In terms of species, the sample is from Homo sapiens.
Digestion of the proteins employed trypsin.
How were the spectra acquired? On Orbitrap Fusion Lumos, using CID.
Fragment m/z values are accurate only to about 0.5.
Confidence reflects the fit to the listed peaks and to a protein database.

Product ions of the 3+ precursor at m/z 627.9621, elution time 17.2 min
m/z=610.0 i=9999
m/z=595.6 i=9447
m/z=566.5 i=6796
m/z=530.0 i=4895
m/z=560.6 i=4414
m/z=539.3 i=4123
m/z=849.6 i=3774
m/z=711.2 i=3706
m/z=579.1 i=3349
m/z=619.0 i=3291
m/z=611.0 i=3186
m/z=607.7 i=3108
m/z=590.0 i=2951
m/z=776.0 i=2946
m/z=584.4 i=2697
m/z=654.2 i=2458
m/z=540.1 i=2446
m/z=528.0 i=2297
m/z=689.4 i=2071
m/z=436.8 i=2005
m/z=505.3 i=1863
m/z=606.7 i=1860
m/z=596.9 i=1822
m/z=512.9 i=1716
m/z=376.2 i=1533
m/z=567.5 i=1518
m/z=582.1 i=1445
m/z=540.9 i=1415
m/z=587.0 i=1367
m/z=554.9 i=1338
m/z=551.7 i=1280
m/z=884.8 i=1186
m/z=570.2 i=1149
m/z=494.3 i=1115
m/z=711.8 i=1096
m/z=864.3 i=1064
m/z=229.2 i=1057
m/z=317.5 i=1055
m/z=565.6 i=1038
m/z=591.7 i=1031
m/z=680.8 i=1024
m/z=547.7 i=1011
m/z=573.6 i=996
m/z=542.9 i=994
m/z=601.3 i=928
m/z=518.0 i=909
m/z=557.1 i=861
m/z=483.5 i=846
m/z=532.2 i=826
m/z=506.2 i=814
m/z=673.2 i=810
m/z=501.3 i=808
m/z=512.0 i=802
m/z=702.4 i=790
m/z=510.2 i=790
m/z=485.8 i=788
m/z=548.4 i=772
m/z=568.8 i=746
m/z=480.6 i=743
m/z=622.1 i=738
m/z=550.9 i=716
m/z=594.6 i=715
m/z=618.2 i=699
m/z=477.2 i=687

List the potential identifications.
{"IAM[Oxidation]ENDDGRTEEEK[TMT6plex]": "confident"}

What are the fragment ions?
y1 +K[TMT6plex] (376.2); y2 +E (505.3); y5 +TEE (864.3); y7²⁺ +GR (539.3); y8²⁺ +D (596.9); y9²⁺ +D (654.2); y9³⁺ (436.8); y10²⁺ +N (711.2); y11²⁺ +E (776.0); y12²⁺ +M[Oxidation] (849.6); y13²⁺ +A (884.8); b10²⁺ (560.6); b12²⁺ +EE (689.4); y10-H2O²⁺ (702.4); precursor-H2O³⁺ (622.1); y2 M+1 (506.2)